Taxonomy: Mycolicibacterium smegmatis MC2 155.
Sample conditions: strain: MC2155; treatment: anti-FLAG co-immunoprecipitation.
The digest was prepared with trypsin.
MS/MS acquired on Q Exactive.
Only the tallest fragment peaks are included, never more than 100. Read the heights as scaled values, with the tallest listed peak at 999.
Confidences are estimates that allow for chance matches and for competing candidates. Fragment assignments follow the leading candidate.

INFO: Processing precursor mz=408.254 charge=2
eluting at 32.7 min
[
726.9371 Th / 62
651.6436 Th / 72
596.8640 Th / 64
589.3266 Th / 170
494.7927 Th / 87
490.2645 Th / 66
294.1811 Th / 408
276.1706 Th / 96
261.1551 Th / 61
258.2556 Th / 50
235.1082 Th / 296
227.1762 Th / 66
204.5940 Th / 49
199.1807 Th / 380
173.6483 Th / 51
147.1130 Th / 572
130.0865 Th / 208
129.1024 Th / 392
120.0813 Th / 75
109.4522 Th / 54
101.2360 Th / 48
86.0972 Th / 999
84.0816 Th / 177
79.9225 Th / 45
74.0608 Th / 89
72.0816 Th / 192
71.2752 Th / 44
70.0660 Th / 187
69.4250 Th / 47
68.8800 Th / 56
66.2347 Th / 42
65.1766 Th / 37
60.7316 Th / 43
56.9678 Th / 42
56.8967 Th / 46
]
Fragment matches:
72.08: immonium V
74.06: immonium T
84.08: immonium K-NH3
86.10: immonium L/I
129.10: y1-H2O
130.09: y1-NH3
147.11: y1
199.18: a2
227.18: b2
261.16: y2
490.26: y4
589.33: y5
Proposed peptide: IIVTQNK
Probability correct: 0.85
Other possibilities: none of these - 0.15
Calculated mass: 814.4913 Da
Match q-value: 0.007
Protein: Extracellular solute-binding protein, family protein 5, putative (MSMEG_0643, A0QQ65)
Observed mass: 814.493 Da